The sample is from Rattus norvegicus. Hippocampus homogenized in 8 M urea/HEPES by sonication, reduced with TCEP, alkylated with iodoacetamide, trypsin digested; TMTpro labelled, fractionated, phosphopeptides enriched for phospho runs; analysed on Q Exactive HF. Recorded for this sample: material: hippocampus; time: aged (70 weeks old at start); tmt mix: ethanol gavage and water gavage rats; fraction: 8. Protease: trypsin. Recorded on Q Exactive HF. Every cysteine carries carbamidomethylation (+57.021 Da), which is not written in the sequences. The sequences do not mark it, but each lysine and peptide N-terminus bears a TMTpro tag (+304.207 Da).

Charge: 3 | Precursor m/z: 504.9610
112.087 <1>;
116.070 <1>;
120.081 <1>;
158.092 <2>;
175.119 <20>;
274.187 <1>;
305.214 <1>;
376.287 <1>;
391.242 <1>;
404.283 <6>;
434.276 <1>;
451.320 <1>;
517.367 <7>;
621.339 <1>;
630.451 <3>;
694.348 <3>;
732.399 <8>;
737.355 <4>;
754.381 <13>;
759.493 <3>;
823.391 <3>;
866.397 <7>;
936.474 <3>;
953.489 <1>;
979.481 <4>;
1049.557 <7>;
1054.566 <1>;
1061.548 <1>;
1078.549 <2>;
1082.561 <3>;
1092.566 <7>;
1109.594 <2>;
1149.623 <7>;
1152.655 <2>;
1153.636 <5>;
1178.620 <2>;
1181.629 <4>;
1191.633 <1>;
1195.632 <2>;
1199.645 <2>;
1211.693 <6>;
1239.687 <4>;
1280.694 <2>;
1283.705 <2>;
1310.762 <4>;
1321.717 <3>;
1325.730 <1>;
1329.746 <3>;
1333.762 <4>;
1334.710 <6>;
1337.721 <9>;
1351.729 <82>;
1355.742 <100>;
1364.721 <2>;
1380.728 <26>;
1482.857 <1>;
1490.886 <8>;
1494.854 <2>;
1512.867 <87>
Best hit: VLIEGSINSVR, carrying a sodium ion in place of a proton (+21.982 Da) at an undetermined site
Probability correct: 90%
Close rivals: -
Taxon: Rattus norvegicus; Precursor neutral mass: 1511.861 Da
Peak annotations:
112.09 Imm-R-NH3
158.09 y1-NH3
175.12 y1
274.19 y2
305.21 whole tag
376.29 a1
404.28 b1
517.37 b2
630.45 b3
732.40 y7
866.40 y8-NH3
979.48 y9-NH3
1092.57 y10-NH3
1109.59 y10
1152.66 b8
1211.69 a9
1239.69 b9
1321.72 b10-NH3
1512.87 p